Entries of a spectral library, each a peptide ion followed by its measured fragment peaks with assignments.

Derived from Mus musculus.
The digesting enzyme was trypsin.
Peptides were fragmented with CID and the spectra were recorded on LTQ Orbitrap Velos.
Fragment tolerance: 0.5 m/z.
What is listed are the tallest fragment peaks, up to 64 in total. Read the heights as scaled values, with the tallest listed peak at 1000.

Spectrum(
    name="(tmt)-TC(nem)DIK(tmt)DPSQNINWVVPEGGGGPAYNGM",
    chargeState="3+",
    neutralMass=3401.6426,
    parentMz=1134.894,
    ions=[(630.33,35,"b6++"),(674.30,25,"b3"),(786.82,21),(843.90,45),(844.95,10),(851.37,12),(880.39,20),(900.16,64,"b11++"),(900.97,17),(902.08,12),(957.23,76,"b12++"),(958.15,29),(992.78,11),(1019.50,11),(1027.40,10),(1036.24,26),(1037.37,12),(1041.74,15),(1050.27,162,"b13++"),(1051.24,55),(1065.08,16),(1085.42,31),(1086.29,22),(1088.39,17),(1089.37,30,"y12-NH3"),(1090.84,26),(1091.78,22),(1099.38,150,"b14++"),(1100.09,466),(1101.19,76),(1102.16,12),(1106.39,583,"y12"),(1107.36,399,"y12 13C"),(1108.43,81),(1109.54,34),(1113.94,23),(1119.50,13),(1126.27,13),(1140.63,21),(1149.32,1000,"b15++"),(1150.15,305),(1151.09,91),(1189.19,13),(1205.45,104,"y13"),(1206.45,83,"y13 13C"),(1207.53,11),(1259.58,55,"b6"),(1260.63,39,"b6 13C"),(1261.79,11),(1262.54,51),(1263.23,13),(1291.01,23),(1304.60,18),(1305.49,16),(1319.27,14),(1348.24,21),(1376.43,37,"b21++"),(1460.36,30,"b23++"),(1542.11,51),(1604.53,12),(1605.65,13),(1626.65,12)]
)
ID confidence: 99%

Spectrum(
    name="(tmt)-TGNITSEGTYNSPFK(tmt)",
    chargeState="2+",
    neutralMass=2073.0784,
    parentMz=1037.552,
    ions=[(376.26,266,"y1"),(474.24,91,"a3"),(502.25,391,"b3"),(587.42,376),(615.34,296,"b4"),(620.44,731,"y3"),(621.45,220,"y3 13C"),(707.38,591,"y4"),(708.35,97,"y4 13C"),(716.48,271,"b5"),(750.55,112),(803.38,227,"b6"),(804.39,135),(821.48,351,"y5"),(863.58,98,"y14-H2O++"),(914.43,139,"b7-H2O"),(932.49,640,"b7"),(933.55,194,"b7 13C"),(959.17,91),(960.21,148),(984.43,407,"y6"),(989.51,200,"b8"),(997.74,145),(1006.47,643),(1007.54,176),(1011.13,117),(1014.85,108),(1015.62,537),(1016.55,97),(1019.38,301),(1020.29,489),(1028.82,778,"precursor-H2O++"),(1029.57,126),(1085.52,158,"y7"),(1090.47,215,"b9"),(1142.56,1000,"y8"),(1143.62,313,"y8 13C"),(1253.59,392,"b10"),(1254.50,111,"b10 13C"),(1271.57,243,"y9"),(1340.66,92,"y10-H2O"),(1358.58,580,"y10"),(1359.56,113,"y10 13C"),(1367.59,564,"b11"),(1368.64,165,"b11 13C"),(1426.63,97,"a12"),(1436.67,169,"b12-H2O"),(1437.75,99,"b12-H2O 13C"),(1454.64,690,"b12"),(1455.64,174,"b12 13C"),(1459.66,763,"y11"),(1460.73,184,"y11 13C"),(1572.73,149,"y12"),(1698.75,258,"b14"),(1716.94,115),(1743.77,166,"y14"),(1844.81,156),(1901.88,106),(1915.79,142),(1916.80,288),(1917.69,235),(1918.87,329),(1919.85,333),(1920.78,106)]
)
ID confidence: 99%

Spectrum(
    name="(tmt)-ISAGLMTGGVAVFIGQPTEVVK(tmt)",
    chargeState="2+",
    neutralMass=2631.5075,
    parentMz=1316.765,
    ions=[(558.36,146,"b4"),(671.45,243,"b5"),(802.41,234,"b6"),(901.52,1000,"y6"),(902.47,272,"y6 13C"),(903.50,227),(935.30,199),(936.13,223),(1017.53,305,"b9"),(1025.64,566),(1026.38,269),(1086.57,900,"y8"),(1087.54,424,"y8 13C"),(1088.58,259),(1100.87,143),(1116.59,671,"b10"),(1117.48,224,"b10 13C"),(1159.04,171),(1168.29,239),(1187.55,559,"b11"),(1188.53,199,"b11 13C"),(1199.62,442,"y9"),(1200.85,179),(1238.73,316),(1252.81,165),(1258.81,226),(1259.92,152),(1268.76,199),(1272.76,144),(1277.47,151),(1281.67,149),(1284.80,503),(1285.83,816),(1286.68,959,"b12"),(1287.76,528,"b12 13C"),(1288.63,188),(1294.62,437),(1295.56,227),(1346.69,835,"y10"),(1347.67,324,"y10 13C"),(1348.80,186),(1430.86,150),(1433.71,575,"b13"),(1434.78,204,"b13 13C"),(1445.70,321,"y11"),(1446.70,145,"y11 13C"),(1447.61,167),(1516.70,728,"y12"),(1517.80,259,"y12 13C"),(1518.69,160),(1537.96,257),(1538.96,185),(1546.77,594,"b14"),(1547.78,290,"b14 13C"),(1603.76,234,"b15"),(1729.89,281,"y15"),(1730.88,165,"y15 13C"),(1731.85,656,"b16"),(1732.79,299,"b16 13C"),(1751.58,339),(1752.53,719),(1753.47,281),(1830.94,239,"y16"),(1961.78,153)]
)
ID confidence: 99%

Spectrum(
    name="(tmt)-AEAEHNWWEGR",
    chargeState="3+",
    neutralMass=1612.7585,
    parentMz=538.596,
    ions=[(230.10,37),(232.08,191,"y2"),(361.20,148,"y3"),(370.23,123),(375.27,34),(376.39,47),(383.49,34),(384.21,545,"b5++"),(384.95,103),(392.73,44),(415.57,30),(427.23,80),(430.24,114,"b2"),(432.40,68),(440.68,39),(441.35,1000,"b6++"),(484.10,62),(487.16,29),(489.91,86),(492.74,218,"y7++"),(501.35,63,"b3"),(503.91,45),(510.84,35),(512.16,110),(516.70,80),(517.89,57),(518.78,43),(520.30,271),(521.15,70),(522.34,35),(523.26,33),(524.13,91),(525.42,137,"b7-H2O++"),(527.02,239),(529.24,45,"y4-H2O"),(529.91,146),(532.44,112),(533.06,745),(547.28,386,"y4"),(548.32,56,"y4 13C"),(554.67,38),(575.45,30),(592.83,126,"y9++"),(602.33,31),(604.64,45),(613.32,44),(618.55,44),(627.29,113,"b8++"),(628.06,35),(630.32,575,"b4"),(631.32,45,"b4 13C"),(640.36,39),(666.01,39),(683.38,93),(691.89,494,"b9++"),(720.33,47,"b10++"),(728.93,97),(733.35,494,"y5"),(734.30,79,"y5 13C"),(735.46,32),(767.35,103,"b5"),(830.35,52),(847.35,382,"y6"),(848.41,73,"y6 13C")]
)
ID confidence: 99%

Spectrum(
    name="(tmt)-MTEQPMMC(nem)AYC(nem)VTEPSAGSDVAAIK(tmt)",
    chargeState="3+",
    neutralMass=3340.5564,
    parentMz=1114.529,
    ions=[(376.18,129,"y1"),(377.32,65),(411.16,68),(489.32,107,"y2"),(560.47,106,"y3"),(623.05,347,"y11++"),(623.89,79),(631.52,135,"y4"),(685.46,62),(689.74,76),(719.38,61,"b4"),(756.19,108),(771.15,121),(805.52,74),(855.03,180),(869.53,99),(870.44,56),(885.13,366,"b11++"),(893.96,67),(897.70,68),(932.64,75,"y7"),(933.69,114),(934.78,391,"b12++"),(935.53,107),(947.54,55,"b6"),(976.08,199,"b13-H2O++"),(977.08,124),(985.11,123,"b13++"),(989.61,190,"y8"),(990.64,93,"y8 13C"),(1040.77,599,"b14-H2O++"),(1041.87,64),(1078.44,90,"b7"),(1081.82,66),(1102.83,73),(1150.95,175),(1168.78,104),(1185.79,60),(1198.66,60),(1222.77,57),(1226.56,84,"y11-H2O"),(1228.79,57),(1244.63,1000,"y11"),(1245.63,893,"y11 13C"),(1246.68,94),(1251.51,77),(1257.44,75),(1268.59,65),(1306.49,95,"b8 or b20++"),(1312.28,76,"y21++"),(1362.90,57),(1373.54,81,"y12"),(1383.12,85),(1391.58,82,"b22++"),(1427.59,249,"b23++"),(1474.41,67),(1476.04,61),(1483.89,553,"b24++"),(1484.63,253),(1485.73,95),(1540.59,198,"b10"),(1541.57,189,"b10 13C"),(1867.75,66,"b12"),(1969.69,60)]
)
ID confidence: 99%